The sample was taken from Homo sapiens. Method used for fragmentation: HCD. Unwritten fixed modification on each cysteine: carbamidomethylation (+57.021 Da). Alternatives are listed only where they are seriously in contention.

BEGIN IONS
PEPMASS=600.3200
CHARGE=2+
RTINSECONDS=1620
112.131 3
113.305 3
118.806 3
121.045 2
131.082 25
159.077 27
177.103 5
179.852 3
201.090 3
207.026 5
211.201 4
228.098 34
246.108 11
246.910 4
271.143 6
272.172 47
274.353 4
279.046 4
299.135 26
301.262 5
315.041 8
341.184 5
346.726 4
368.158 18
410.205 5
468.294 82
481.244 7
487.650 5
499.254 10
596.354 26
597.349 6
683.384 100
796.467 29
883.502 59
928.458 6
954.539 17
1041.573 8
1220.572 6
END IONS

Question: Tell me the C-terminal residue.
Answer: R (arginine).

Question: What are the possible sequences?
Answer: SASASLSQPVPR [90%]

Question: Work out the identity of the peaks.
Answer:
272.172 y2
468.294 y4
596.354 y5
683.384 y6
796.467 y7
883.502 y8
954.539 y9
1041.573 y10
159.077 b2
246.108 b3
228.098 b3-H2O
299.135 b4-H2O
499.254 b6-H2O
131.082 a2

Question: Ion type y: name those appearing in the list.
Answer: y2, y4, y5, y6, y7, y8, y9 and y10.

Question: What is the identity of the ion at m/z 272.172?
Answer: The signal at m/z 272.172 is annotated y2: the last 2 residues (PR), charge 1+.